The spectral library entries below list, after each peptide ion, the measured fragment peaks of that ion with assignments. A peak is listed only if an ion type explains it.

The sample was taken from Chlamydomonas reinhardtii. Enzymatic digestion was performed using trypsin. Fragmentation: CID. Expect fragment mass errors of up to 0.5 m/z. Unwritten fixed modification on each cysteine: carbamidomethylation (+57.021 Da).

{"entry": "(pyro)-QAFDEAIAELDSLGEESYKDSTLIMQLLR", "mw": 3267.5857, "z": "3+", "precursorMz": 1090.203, "mzs": [445.16,529.42,574.27,627.31,645.26,646.25,660.44,661.38,758.41,759.36,773.52,774.50,829.42,830.41,849.29,886.61,887.61,913.69,942.26,958.48,959.44,987.64,1042.38,1071.59,1074.68,1156.12,1189.80,1220.97,1256.52,1273.68,1305.38,1312.97,1348.47,1368.67,1370.88,1491.51,1548.05], "intensities": [3,4,6,4,21,6,11,3,18,5,12,3,8,4,4,6,3,4,27,8,3,3,12,5,3,11,4,32,100,2,19,23,13,8,7,29,14], "assignment": ["b4","y4","b5","b6-H2O","b6","b6 iso1","y5","y5 iso1","b7","b7 iso1","y6","y6 iso1","b8","b8 iso1","y14++","y7","y7 iso1","y15++","y16++","b9","b9 iso1","y8","y18++","b10","y9","y20++","y10","y21++","y22++","b12","b24++","y23++","y24++","b13-H2O","b25++","b27++","b28++"]}
Probability: 99%

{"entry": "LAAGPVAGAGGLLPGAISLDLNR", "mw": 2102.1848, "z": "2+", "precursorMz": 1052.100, "mzs": [402.25,509.36,517.32,580.35,708.45,717.38,718.36,822.44,830.52,896.22,917.51,924.73,935.58,936.58,1020.64,1030.66,1031.68,1037.65,1038.62,1039.59,1055.59,1056.58,1168.70,1169.69,1273.79,1281.85,1282.85,1338.86,1339.82,1386.87,1387.85,1395.83,1396.84,1466.88,1467.88,1523.90,1524.85,1594.90,1595.89], "intensities": [27,12,17,17,19,56,23,14,27,34,24,44,79,29,14,59,26,16,28,14,26,17,100,69,20,19,19,38,32,41,28,87,62,23,18,98,74,33,33], "assignment": ["y3","b6","y4","b7","b9","y6","y6 iso1","b11","y7","y19++","b12-H2O","y20++","b12","b12 iso1","a13","b13-H2O","b13-H2O iso1","y10-H2O","y10-NH3","y10-NH3 iso1","y10","y10 iso1","y11","y11 iso1","b16","y12","y12 iso1","y13","y13 iso1","b17","b17 iso1","y14","y14 iso1","y15","y15 iso1","y16","y16 iso1","y17","y17 iso1"]}
Probability: 99%